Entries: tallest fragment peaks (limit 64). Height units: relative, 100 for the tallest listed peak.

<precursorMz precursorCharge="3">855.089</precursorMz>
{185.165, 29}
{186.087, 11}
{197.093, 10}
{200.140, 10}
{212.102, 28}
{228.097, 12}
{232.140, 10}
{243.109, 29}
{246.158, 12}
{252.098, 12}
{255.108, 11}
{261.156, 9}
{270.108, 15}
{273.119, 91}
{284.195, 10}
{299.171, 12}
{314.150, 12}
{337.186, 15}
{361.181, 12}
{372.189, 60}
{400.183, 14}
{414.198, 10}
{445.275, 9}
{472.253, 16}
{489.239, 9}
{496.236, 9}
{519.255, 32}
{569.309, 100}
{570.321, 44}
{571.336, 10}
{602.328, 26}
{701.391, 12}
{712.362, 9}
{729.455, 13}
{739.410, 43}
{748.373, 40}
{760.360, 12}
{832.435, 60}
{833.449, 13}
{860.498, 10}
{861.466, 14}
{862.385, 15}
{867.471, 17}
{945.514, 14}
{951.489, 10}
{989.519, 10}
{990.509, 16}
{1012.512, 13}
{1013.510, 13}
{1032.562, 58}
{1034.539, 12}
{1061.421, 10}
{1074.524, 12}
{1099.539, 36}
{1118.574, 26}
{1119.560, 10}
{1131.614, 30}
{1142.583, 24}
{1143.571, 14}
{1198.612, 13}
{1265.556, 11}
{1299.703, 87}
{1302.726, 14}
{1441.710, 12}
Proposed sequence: [Carbamidomethyl]-SQVFSTAEDNQPAVSIMVLQGER
P(correct): 75%
Precursor neutral mass: 2562.245 Da
Fragment annotation: 361.181 (y3), 489.239 (y4), 602.328 (y5), 701.391 (y6), 832.435 (y7), 945.514 (y8), 1131.614 (y10), 1299.703 (y12), 273.119 (b2), 372.189 (b3), 519.255 (b4), 255.108 (b2-H2O), 760.360 (b7-H2O), 299.171 (internal-LQG)

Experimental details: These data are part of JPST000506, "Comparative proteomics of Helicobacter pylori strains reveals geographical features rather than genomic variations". Recorded for this sample: organism: Helicobacter pylori. The protein sample was treated with trypsin for digestion.